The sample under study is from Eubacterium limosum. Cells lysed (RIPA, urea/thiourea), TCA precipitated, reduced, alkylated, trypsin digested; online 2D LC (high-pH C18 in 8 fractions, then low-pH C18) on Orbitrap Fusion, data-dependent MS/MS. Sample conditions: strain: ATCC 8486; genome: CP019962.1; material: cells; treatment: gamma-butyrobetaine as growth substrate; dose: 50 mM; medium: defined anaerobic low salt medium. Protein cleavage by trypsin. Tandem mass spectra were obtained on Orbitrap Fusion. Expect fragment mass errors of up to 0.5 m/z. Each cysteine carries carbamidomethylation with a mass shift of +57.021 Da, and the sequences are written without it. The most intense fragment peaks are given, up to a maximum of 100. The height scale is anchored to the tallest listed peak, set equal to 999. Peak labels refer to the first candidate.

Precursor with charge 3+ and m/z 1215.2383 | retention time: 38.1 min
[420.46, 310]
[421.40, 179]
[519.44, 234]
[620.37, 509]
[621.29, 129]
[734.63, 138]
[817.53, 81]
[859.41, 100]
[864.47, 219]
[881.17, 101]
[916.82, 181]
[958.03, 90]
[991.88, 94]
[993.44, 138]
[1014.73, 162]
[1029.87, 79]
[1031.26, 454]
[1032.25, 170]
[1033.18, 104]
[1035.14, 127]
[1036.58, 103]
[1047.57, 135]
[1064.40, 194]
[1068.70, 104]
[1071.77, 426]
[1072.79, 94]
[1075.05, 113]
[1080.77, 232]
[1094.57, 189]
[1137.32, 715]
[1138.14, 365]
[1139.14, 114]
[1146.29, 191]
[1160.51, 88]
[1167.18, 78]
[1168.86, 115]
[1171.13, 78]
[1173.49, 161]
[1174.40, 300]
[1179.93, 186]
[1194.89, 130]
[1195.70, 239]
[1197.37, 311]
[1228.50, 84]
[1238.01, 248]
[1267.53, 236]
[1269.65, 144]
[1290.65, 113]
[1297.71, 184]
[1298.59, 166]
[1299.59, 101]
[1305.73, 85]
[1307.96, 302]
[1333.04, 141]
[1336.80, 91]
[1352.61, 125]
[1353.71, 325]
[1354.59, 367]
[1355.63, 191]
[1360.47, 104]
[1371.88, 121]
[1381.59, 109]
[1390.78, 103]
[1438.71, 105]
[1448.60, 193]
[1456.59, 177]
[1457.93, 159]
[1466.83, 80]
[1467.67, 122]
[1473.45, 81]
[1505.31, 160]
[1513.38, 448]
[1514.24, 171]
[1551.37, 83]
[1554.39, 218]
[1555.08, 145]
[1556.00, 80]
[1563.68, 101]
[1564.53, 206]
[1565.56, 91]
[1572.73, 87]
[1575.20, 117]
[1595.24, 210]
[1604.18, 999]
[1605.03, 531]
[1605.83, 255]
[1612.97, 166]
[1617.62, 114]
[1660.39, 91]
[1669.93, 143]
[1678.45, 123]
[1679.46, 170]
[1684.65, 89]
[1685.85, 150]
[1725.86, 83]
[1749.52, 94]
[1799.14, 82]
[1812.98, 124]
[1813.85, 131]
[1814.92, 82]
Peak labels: y3 +MNR 420.46, y4 +V 519.44, y5 +T 620.37, y7 +MI 864.47, y8 +E 993.44, y10 +TT 1195.70, y12 +GT 1353.71, y13 +I 1466.83, y21 2+ 1173.49, y25 2+ 1371.88, y27 2+ +GD 1457.93, b10 1031.26, b15 1456.59, b17 +DI 1684.65, b18 +Q 1812.98, b22 2+ 1146.29, b27 2+ 1390.78, b31 2+ 1612.97, b32 2+ +M 1678.45, b15-H2O 1438.71, b20-H2O 2+ 1029.87, b21-H2O 2+ 1080.77, b22-H2O 2+ 1137.32, b30-H2O 2+ 1554.39, b31-H2O 2+ 1604.18, y9 or y19 2+ 1094.57, y5 iso1 621.29, b10 iso1 1032.25, b18 iso1 1813.85
Sequence: ILSDDGEGDEPVAASDIQYTTIGTTTEMITVMNR (99%)
Chemical formula: C152H247N39O60S2
Theoretical neutral mass: 3642.6917 Da
Mass error: +0.4 ppm
Backbone bonds with an ion: 16 of 33
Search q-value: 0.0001
Source protein: DNA polymerase I (polA, A0AAC9W3V8)
Taxon: Eubacterium limosum
Measured neutral mass: 3642.693 Da
Order taken from the database: I1-E7, G8-D9, P11-A13, A14-S15, D16-I17, Y19-T21, G23-T24, M28-I29, N33-R34